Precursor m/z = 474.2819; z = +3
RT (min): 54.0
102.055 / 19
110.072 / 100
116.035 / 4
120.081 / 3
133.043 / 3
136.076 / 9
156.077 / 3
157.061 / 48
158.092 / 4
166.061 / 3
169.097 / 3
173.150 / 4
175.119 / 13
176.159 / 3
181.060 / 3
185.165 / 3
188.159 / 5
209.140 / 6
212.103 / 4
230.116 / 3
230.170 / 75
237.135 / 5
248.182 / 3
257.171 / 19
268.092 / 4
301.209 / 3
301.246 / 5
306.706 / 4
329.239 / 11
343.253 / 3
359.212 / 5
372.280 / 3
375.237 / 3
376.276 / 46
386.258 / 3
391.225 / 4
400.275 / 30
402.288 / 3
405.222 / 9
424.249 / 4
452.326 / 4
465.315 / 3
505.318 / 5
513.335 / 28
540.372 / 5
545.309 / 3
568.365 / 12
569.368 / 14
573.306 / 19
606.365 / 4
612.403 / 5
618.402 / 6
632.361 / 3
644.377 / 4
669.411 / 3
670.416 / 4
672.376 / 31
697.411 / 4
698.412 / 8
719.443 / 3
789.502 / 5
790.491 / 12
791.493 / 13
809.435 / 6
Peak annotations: 376.28 -> y1, 513.34 -> y2, 257.17 -> y2^2+, 612.40 -> y3, 306.71 -> y3^2+, 375.24 -> y4^2+, 359.21 -> b1, 573.31 -> b3, 672.38 -> b4, 809.44 -> b5, 405.22 -> b5^2+, 545.31 -> a3, 644.38 -> a4, 209.14 -> internal VH-28, 237.14 -> internal VH, 102.06 -> imm(E), 110.07 -> imm(H), 230.17 -> whole tag
Leading candidate: (tmt)-EDVVHVHK(tmt)
Estimated probability: 99%
Could also be: -
Molecular formula: C58[13C]8H107N15[15N]2O17; Precursor mass error: -0.1 ppm; Cleavages seen: 6 of 7; Protein: Peptidylglycine alpha-amidating monooxygenase (PAM, A0A8C0N7U8); Taxon: Canis lupus; Order not shown by the fragments: D2-V3

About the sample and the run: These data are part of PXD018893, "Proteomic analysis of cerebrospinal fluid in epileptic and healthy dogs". In terms of species, the sample is from Canis lupus familiaris. Cerebrospinal fluid proteomes of healthy dogs, dogs with idiopathic epilepsy with or without antiepileptic medication, and dogs with seizures due to structural brain abnormalities were compared. Individual samples were TMT-labelled and multiplexed with a pooled internal standard. Sample conditions: material: cerebrospinal fluid. Digestion of the proteins employed trypsin. Acquisition was done on Q Exactive Plus.